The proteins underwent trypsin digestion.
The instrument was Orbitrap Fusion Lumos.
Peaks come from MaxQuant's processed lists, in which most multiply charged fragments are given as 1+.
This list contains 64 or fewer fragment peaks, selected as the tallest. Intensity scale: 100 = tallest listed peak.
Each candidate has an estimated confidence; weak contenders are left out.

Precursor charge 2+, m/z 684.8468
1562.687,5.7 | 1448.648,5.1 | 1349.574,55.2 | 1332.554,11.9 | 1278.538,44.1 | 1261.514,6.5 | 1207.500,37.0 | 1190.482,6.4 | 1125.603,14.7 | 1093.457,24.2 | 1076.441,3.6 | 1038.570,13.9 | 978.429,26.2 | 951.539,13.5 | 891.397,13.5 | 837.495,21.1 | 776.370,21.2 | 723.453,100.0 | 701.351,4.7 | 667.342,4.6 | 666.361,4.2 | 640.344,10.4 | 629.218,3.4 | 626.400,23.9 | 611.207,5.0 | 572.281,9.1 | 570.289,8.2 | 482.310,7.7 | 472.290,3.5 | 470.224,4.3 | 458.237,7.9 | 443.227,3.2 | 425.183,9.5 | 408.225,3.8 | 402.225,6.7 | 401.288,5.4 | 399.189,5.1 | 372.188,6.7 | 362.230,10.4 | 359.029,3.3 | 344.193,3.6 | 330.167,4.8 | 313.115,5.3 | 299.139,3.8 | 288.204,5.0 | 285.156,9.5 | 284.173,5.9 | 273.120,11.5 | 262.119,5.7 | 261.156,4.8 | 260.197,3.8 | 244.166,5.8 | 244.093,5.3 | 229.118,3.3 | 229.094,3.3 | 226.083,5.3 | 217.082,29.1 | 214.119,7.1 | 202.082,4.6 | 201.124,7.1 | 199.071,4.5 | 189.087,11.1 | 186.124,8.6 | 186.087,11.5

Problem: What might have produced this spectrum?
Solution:
  ENSSNNPPQLIR	99%

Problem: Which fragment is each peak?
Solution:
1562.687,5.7 [?] | 1448.648,5.1 [?] | 1349.574,55.2 [?] | 1332.554,11.9 [?] | 1278.538,44.1 [?] | 1261.514,6.5 [?] | 1207.500,37.0 [?] | 1190.482,6.4 [?] | 1125.603,14.7 [y10] | 1093.457,24.2 [?] | 1076.441,3.6 [?] | 1038.570,13.9 [y9] | 978.429,26.2 [?] | 951.539,13.5 [y8] | 891.397,13.5 [?] | 837.495,21.1 [y7] | 776.370,21.2 [?] | 723.453,100.0 [y6] | 701.351,4.7 [?] | 667.342,4.6 [?] | 666.361,4.2 [?] | 640.344,10.4 [?] | 629.218,3.4 [b6-NH3] | 626.400,23.9 [y5] | 611.207,5.0 [?] | 572.281,9.1 [?] | 570.289,8.2 [?] | 482.310,7.7 [?] | 472.290,3.5 [?] | 470.224,4.3 [?] | 458.237,7.9 [?] | 443.227,3.2 [?] | 425.183,9.5 [?] | 408.225,3.8 [?] | 402.225,6.7 [?] | 401.288,5.4 [y3] | 399.189,5.1 [?] | 372.188,6.7 [?] | 362.230,10.4 [y6^2] | 359.029,3.3 [?] | 344.193,3.6 [?] | 330.167,4.8 [?] | 313.115,5.3 [b3-H2O] | 299.139,3.8 [?] | 288.204,5.0 [y2] | 285.156,9.5 [?] | 284.173,5.9 [?] | 273.120,11.5 [?] | 262.119,5.7 [?] | 261.156,4.8 [?] | 260.197,3.8 [?] | 244.166,5.8 [?] | 244.093,5.3 [b2] | 229.118,3.3 [?] | 229.094,3.3 [?] | 226.083,5.3 [b2-H2O] | 217.082,29.1 [?] | 214.119,7.1 [?] | 202.082,4.6 [?] | 201.124,7.1 [?] | 199.071,4.5 [?] | 189.087,11.1 [?] | 186.124,8.6 [?] | 186.087,11.5 [?]

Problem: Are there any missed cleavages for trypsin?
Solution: None were missed.

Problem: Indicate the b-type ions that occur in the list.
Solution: b2.

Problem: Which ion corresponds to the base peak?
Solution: m/z 723.453 is due to y6, that is, the last 6 residues (PPQLIR), charge 1+.